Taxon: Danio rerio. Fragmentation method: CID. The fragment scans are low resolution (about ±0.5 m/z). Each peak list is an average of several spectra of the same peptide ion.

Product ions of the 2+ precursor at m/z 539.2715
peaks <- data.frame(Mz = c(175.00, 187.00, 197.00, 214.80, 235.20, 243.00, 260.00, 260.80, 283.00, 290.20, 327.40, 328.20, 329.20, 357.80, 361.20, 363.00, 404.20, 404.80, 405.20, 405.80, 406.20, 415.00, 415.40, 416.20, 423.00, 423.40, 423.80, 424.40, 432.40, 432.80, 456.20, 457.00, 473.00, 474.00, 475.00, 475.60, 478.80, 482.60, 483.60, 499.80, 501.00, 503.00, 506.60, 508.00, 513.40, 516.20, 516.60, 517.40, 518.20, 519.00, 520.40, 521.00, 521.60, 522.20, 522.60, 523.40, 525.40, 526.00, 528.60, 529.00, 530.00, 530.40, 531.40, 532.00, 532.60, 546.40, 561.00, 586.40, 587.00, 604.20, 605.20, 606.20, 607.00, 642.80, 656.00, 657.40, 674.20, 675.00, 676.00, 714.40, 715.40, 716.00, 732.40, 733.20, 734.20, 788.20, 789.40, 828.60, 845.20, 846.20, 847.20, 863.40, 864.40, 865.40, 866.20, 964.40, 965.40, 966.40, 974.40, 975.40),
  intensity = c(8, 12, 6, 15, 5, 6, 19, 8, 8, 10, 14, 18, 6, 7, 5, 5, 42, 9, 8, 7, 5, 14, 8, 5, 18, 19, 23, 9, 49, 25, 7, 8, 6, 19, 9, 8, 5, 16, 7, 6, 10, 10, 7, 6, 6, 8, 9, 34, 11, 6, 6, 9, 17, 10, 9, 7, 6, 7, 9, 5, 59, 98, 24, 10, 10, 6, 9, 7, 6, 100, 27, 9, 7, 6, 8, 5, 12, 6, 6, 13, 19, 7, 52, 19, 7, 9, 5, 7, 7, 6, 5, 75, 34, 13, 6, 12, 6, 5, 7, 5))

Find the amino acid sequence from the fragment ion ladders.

From precursor m/z 539.2715 and charge 2+, the neutral mass comes to 1076.528 Da.

y series, read from the C-terminus, starting from water plus a proton (19.018):
y1 175.00: +155.98 = R
y2 290.20: +115.20 = D
y3 404.20: +114.00 = N
y4 517.40: +113.20 = L/I
y5 604.20: +86.80 = S
y6 732.40: +128.20 = K/Q
y7 863.40: +131.00 = M
y8 964.40: +101.00 = T
From the last y ion to the intact peptide (MH+): 113.14 = L/I

Series: b; read from: N-terminus; start: a proton (1.007):
b ion 674.20: +673.19 = residues left unassigned
b ion 788.20: +114.00 = N
From the final b ion to the whole peptide (MH+ minus water): 271.33 = possibly D + R (order not shown)

ITMQSLNDR is the matched peptide, and its calculated mass is 1076.528 Da. Note that the steps do not separate L from I or K from Q.

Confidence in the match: confident
Fragment assignments: {"y5": 604.20, "prec-H2O^2": 530.40, "y7": 863.40, "y6": 732.40, "y7^2": 432.40, "y3": 404.20, "y4": 517.40, "y7 iso1": 864.40, "y5 iso1": 605.20, "b3-H2O": 328.20, "b6": 674.20, "a2": 187.00, "y8": 964.40, "y2": 290.20, "b7": 788.20, "y1": 175.00, "b4-H2O": 456.20, "y8 iso1": 965.40, "b2-H2O": 197.00, "b6-NH3": 657.40}